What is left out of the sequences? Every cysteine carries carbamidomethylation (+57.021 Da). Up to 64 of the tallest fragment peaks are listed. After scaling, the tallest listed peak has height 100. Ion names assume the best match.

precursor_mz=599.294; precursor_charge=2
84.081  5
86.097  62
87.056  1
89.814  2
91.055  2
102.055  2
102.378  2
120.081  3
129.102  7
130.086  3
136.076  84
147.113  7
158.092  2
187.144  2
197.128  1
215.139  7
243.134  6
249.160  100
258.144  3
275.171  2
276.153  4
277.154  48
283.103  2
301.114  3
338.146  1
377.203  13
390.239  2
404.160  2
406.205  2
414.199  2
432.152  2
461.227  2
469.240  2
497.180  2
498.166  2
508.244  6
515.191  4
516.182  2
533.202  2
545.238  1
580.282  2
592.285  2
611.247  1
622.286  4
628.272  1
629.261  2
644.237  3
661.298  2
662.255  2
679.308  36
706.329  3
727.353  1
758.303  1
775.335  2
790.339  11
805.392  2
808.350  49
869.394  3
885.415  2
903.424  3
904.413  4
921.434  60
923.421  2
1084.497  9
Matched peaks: y1 = 147.11, y2 = 276.15, y3 = 377.20, y4 = 508.24, y5 = 622.29, y6 = 679.31, y7 = 808.35, y8 = 921.43, y9 = 1084.50, b2 = 277.15, b3 = 390.24, y1-18 = 129.10, y1-17 = 130.09, y2-18 = 258.14, y6-18 = 661.30, y7-18 = 790.34, y8-18 = 903.42, a2 = 249.16, internal IE-28 = 215.14, internal IE = 243.13, internal EGN-18 = 283.10, internal EGN = 301.11, internal GNMT = 404.16, internal IEGN = 414.20, internal EGNM = 432.15, immonium K-17 = 84.08, immonium L/I = 86.10, immonium N = 87.06, immonium E = 102.06, immonium Y = 136.08
Sequence: LYIEGNMTEK
Match probability: 0.99
Mods: none
Theoretical neutral mass: 1196.5747 Da
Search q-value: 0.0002
Observed mass: 1196.573 Da

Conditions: Sampled organism(s): Segatella baroniae B14. Sample details: strain: B14; material: cells; medium: M2-B. Digestion was done with trypsin. Mass spectrometer: Q Exactive HF. Fragmentation method: HCD.